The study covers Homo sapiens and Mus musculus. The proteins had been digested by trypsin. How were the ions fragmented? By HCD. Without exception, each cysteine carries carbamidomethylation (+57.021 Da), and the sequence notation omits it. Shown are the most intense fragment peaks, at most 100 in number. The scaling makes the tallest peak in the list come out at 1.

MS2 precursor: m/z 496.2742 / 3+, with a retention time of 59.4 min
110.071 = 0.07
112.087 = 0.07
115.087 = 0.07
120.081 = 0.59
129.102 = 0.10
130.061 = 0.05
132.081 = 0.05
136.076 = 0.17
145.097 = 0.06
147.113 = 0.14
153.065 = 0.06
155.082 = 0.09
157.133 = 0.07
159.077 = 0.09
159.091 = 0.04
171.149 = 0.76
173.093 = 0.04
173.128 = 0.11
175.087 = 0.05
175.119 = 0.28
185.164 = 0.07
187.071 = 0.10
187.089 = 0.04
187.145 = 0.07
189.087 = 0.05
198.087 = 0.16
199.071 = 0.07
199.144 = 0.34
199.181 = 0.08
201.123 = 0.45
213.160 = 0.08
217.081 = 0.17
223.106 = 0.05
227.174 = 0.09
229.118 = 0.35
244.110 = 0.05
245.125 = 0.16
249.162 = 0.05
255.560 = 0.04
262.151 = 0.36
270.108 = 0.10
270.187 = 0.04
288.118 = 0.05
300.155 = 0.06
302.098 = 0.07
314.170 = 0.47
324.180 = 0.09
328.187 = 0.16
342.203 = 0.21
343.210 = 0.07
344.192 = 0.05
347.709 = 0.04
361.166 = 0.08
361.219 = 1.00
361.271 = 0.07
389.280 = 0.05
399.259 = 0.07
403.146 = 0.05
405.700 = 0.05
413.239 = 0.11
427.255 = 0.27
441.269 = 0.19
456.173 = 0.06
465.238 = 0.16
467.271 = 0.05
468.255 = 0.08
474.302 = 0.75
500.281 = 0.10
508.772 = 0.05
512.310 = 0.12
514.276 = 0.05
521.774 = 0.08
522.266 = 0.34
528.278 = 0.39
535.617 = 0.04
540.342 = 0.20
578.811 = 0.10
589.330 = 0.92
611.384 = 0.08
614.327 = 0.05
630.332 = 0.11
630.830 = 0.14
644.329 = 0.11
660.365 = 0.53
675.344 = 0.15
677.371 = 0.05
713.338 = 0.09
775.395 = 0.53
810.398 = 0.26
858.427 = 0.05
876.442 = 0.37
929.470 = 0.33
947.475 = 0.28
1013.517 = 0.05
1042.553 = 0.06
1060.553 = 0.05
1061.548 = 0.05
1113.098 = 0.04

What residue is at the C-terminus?
Residue: arginine (R).

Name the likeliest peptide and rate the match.
VVDLLATDADIVSR [99%]

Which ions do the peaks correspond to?
| m/z | ion |
|---|---|
| 361.219 | y3 |
| 589.330 | y5 |
| 171.149 | a2 |
| 474.302 | y4 |
| 660.365 | y6 |
| 775.395 | y7 |
| 314.170 | b3 |
| 201.123 | internal DL-CO |
| 876.442 | y8 |
| 262.151 | y2 |
| 229.118 | internal DL |
| 199.144 | b2 |
| 522.266 | y10-NH3 2+ |
| 929.470 | y9-H2O |
| 175.119 | y1 |
| 947.475 | y9 |
| 427.255 | b4 |
| 342.203 | internal DLL |
| 540.342 | b5 |
| 441.269 | internal VDLL |
| 217.081 | internal TD |
| 328.187 | internal VDL |
| 465.238 | y9-H2O 2+ |
| 245.125 | y2-NH3 |
| 413.239 | internal DLLA |
| 187.071 | internal DA |
| 578.811 | y11-NH3 2+ |
| 270.108 | internal ATD-H2O |
| 159.077 | internal DA-CO |
| 227.174 | internal LL |
| 155.082 | internal AT-H2O |
| 213.160 | internal IV |
| 199.181 | internal LL-CO |
| 521.774 | y10-H2O 2+ |
| 302.098 | internal DAD |
| 399.259 | a4 |
| 343.210 | y3-H2O |
| 185.164 | internal IV-CO |
| 199.071 | internal TD-H2O |
| 112.087 | imm R-NH3 |
| 145.097 | internal AT-CO |
| 300.155 | internal ADI |
| 1042.553 | y10-H2O |
| 1061.548 | y10 isotope |
| 858.427 | y8-H2O |
| 344.192 | y3-NH3 |
| 1013.517 | b10 |
| 1060.553 | y10 |
| 403.146 | internal TDAD |
| 288.118 | internal ATD |
| 189.087 | internal TD-CO |
| 173.093 | internal AT |

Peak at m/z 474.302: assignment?
The m/z 474.302 peak is y4, meaning the last 4 residues (IVSR), charge 1+.

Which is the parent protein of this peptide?
Adenylosuccinate synthetase isozyme 1 (Adss1, P28650, Mus musculus), residues 49 to 62.

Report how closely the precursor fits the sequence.
The mass error is -2.1 ppm, as the calculated m/z is 496.2752.